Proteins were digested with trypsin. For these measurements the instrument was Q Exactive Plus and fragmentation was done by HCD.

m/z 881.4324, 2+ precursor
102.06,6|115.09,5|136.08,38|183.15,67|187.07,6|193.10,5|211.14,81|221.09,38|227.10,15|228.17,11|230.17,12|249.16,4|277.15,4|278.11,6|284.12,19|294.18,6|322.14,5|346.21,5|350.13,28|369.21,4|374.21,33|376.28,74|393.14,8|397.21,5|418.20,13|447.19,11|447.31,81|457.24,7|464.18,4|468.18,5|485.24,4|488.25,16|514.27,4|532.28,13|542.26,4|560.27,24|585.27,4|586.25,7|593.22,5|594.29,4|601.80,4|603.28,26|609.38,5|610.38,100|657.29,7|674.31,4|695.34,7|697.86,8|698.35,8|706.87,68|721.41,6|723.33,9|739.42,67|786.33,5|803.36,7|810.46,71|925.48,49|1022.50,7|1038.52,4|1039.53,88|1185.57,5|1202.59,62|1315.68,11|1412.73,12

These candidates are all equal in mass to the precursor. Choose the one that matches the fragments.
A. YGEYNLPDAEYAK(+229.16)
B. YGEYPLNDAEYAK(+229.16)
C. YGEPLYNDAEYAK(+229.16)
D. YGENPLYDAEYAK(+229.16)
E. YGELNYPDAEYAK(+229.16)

Final answer: C, YGEPLYNDAEYAK(+229.16). Totals of matched b and y ions: 10 for A, 12 for B, 17 for C, 12 for D and 10 for E.

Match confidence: 99%
Explained peaks: 376.28 y1 +K(+229.16), 447.31 y2 +A, 610.38 y3 +Y, 739.42 y4 +E, 810.46 y5 +A, 925.48 y6 +D, 1039.53 y7 +N, 1202.59 y8 +Y, 601.80 y8²⁺, 1315.68 y9 +L, 1412.73 y10 +P, 706.87 y10²⁺, 221.09 b2 +YG, 350.13 b3 +E, 447.19 b4 +P, 560.27 b5 +L, 723.33 b6 +Y, 721.41 y4-H2O, 1022.50 y7-NH3, 1185.57 y8-NH3, 697.86 y10-H2O²⁺, 698.35 y10-NH3²⁺, 542.26 b5-H2O, 193.10 a2, 322.14 a3, 532.28 a5, 695.34 a6, 183.15 int. PL-CO, 187.07 int. GE, 211.14 int. PL, 227.10 int. EP, 249.16 int. LY-CO, 277.15 int. LY, 278.11 int. YN, 284.12 int. GEP, 374.21 int. PLY, 393.14 int. YND, 397.21 int. GEPL, 464.18 int. YNDA, 488.25 int. PLYN, 603.28 int. PLYND, 674.31 int. PLYNDA, 102.06 imm. E, 136.08 imm. Y, 230.17 cleaved tag